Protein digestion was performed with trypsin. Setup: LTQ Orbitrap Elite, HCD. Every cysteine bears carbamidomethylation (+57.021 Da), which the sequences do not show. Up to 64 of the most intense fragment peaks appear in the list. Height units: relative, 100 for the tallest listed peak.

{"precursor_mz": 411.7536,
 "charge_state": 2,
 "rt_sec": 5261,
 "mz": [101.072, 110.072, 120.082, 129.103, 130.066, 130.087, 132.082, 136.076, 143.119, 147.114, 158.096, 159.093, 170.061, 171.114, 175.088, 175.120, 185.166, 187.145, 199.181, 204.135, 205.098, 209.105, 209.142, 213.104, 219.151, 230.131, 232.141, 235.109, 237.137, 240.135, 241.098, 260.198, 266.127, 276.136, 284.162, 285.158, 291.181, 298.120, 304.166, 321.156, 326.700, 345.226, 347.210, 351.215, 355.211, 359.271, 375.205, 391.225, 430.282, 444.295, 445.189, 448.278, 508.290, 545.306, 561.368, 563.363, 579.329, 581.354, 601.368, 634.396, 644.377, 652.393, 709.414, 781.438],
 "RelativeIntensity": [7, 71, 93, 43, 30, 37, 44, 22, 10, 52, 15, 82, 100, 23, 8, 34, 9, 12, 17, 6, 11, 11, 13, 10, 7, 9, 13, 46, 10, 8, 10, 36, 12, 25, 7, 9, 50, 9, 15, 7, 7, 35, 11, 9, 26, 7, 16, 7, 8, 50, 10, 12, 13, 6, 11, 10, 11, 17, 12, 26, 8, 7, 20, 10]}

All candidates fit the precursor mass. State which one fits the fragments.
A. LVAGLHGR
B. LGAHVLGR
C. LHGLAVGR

B - LGAHVLGR. Matched b and y ions by option: 4 for A, 11 for B and 4 for C.

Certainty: confident, 99%
Fragment ions: [(110.072, "imm H"), (143.119, "a2"), (158.096, "y1-NH3"), (171.114, "b2"), (175.120, "y1"), (232.141, "y2"), (266.127, "internal-GAH"), (291.181, "y5++"), (326.700, "y6++"), (345.226, "y3"), (355.211, "y7++"), (444.295, "y4"), (581.354, "y5"), (652.393, "y6"), (709.414, "y7")]